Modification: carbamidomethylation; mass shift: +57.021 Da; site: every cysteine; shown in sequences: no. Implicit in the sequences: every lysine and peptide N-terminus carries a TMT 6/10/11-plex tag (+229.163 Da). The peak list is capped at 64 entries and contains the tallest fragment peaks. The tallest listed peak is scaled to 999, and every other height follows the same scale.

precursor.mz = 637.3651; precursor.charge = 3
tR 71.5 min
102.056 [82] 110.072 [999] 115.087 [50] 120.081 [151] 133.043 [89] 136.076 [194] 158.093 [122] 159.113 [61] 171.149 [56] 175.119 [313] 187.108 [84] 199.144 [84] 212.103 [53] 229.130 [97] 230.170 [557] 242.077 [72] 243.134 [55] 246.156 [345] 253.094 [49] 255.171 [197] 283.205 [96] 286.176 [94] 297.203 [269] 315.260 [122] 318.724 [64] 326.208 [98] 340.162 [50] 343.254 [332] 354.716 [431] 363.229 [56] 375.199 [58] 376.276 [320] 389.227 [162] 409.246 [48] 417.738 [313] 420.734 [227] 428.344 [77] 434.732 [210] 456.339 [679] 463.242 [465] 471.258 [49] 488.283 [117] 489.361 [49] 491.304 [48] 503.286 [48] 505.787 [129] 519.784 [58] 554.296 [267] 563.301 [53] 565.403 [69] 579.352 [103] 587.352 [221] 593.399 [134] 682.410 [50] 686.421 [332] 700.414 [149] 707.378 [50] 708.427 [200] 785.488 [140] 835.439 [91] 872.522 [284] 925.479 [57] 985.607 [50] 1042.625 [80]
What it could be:
  LLHDCGLSVVVLEAR: 0.99
Elemental formula: C81[13C]4H145N22[15N]O24S | Mass error: +4.0 ppm | Matched intensity: 73% | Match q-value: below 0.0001 | Protein match: Amine oxidase [flavin-containing] B (Maob, Q8BW75) | Residues: 22-36 | Taxon: Mus musculus | Observed mass: 1909.073 Da
Marked peaks: [(102.056, "immonium E"), (110.072, "immonium H"), (133.043, "immonium C(cam)"), (158.093, "y1-NH3"), (159.113, "int SV-CO"), (171.149, "int VV-CO"), (175.119, "y1"), (187.108, "int SV"), (199.144, "int VV"), (229.130, "y2-NH3"), (230.170, "cleaved tag"), (243.134, "int LE"), (246.156, "y2"), (253.094, "int HD"), (286.176, "int SVV"), (297.203, "b3++"), (315.260, "a1"), (343.254, "b1"), (354.716, "b4++"), (375.199, "y3"), (428.344, "a2"), (434.732, "b5++"), (456.339, "b2"), (463.242, "b6++"), (471.258, "y4-NH3"), (488.283, "y4"), (519.784, "b7++"), (554.296, "b8-H2O++"), (563.301, "b8++"), (565.403, "a3"), (587.352, "y5"), (593.399, "b3"), (686.421, "y6"), (708.427, "b4"), (785.488, "y7"), (872.522, "y8"), (925.479, "b6"), (985.607, "y9"), (1042.625, "y10")]

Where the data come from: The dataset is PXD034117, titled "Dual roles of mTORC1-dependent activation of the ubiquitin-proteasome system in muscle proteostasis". Organism of origin: Mus musculus. Conditions of this sample: material: skeletal muscle. The digesting enzyme was trypsin. Recorded on Q Exactive HF.